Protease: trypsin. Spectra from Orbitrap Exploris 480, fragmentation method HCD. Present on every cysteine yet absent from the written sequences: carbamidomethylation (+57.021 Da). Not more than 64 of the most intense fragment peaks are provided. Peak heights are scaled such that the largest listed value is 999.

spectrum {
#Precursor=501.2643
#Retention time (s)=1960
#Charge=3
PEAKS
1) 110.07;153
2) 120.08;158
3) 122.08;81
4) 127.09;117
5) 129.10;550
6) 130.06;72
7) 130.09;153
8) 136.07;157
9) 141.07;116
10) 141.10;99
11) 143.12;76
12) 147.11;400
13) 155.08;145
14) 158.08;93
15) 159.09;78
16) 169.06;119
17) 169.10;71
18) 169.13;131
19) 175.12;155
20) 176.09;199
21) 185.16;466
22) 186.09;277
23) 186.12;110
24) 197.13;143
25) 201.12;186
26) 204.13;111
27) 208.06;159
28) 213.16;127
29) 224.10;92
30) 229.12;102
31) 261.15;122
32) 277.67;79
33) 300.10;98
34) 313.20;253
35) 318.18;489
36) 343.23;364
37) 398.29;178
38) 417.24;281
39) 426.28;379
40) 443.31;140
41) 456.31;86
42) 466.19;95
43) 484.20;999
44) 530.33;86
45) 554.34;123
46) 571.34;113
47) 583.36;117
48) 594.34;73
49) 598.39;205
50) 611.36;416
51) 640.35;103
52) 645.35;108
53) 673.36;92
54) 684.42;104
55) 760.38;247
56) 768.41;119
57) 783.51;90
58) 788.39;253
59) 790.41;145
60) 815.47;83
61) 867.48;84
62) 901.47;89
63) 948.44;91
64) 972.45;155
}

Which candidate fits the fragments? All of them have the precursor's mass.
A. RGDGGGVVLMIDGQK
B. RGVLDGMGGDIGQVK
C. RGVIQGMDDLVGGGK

C, sequence RGVIQGMDDLVGGGK. b and y ion matches: 1 for A, 3 for B and 15 for C.

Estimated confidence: very high
Peaks accounted for: 129.10 (y1-H2O+); 130.09 (y1-NH3+); 147.11 (y1+); 186.12 (y2-H2O+); 204.13 (y2+); 261.15 (y3+); 277.67 (b5++); 313.20 (b3+); 318.18 (y4+); 398.29 (a4+); 417.24 (y5+); 426.28 (b4+); 530.33 (y6+); 554.34 (b5+); 583.36 (a6+); 594.34 (b6-NH3+); 611.36 (b6+); 645.35 (y7+); 760.38 (y8+); 948.44 (y10+); 972.45 (b9+)